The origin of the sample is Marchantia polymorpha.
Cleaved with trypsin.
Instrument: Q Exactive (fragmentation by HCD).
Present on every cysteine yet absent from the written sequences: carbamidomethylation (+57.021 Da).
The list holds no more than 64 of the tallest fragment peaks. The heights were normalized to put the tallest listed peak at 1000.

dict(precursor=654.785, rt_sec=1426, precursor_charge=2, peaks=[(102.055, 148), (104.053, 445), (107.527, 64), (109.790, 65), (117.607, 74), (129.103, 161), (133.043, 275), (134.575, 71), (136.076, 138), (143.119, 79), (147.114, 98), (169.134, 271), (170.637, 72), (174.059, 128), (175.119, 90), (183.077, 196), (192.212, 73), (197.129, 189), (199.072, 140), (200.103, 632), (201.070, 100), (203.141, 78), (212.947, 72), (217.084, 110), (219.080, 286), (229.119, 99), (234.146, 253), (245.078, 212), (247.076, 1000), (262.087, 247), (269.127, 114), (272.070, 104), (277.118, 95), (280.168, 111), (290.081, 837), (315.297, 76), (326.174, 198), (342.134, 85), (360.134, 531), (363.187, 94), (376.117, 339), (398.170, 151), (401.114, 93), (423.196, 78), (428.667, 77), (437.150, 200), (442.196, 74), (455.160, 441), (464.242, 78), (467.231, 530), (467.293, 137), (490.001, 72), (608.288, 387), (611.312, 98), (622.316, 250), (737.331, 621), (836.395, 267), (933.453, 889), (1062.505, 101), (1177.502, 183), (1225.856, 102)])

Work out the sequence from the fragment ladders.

The 2+ precursor at m/z 654.785 corresponds to a neutral mass of 1307.555 Da.

y ions in order from the C-terminus, measured from water plus a proton (19.018):
y1 147.114: +128.096 = K
y2 234.146: +87.032 = S
y3 363.187: +129.041 = E
y4 464.242: +101.055 = T
y6 608.288: +144.046 = a gap consistent with G + S
y7 737.331: +129.043 = E
y8 836.395: +99.064 = V
y9 933.453: +97.058 = P
y10 1062.505: +129.052 = E
The last y ion falls 246.06 short of MH+, which corresponds to a gap consistent with D + M

b fragments, read from the N-terminus, starting with one proton (1.007):
b2 247.076: +246.069 = a gap consistent with D + M
b3 376.117: +129.041 = E

Partial sequence: <246.069>EPVE<144.046>TESK.

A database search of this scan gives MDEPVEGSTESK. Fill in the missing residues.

246.069: MD, 246.067 by calculation
144.046: GS, 144.053 by calculation
Peptide mass: 1307.555 Da (calculated).

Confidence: 0.99
Fragment matches: imm(E) 102.055; imm(M) 104.053; y1-H2O 129.103; y1 147.114; internal PV-CO 169.134; internal PV 197.129; internal ES-H2O 199.072; internal ES 217.084; a2 219.080; internal VE 229.119; y2 234.146; internal DE 245.078; b2 247.076; internal EPV 326.174; y3 363.187; b3 376.117; b4-H2O 455.160; y4 464.242; y9++ 467.231; y6 608.288; y7 737.331; y8 836.395; y9 933.453; y10 1062.505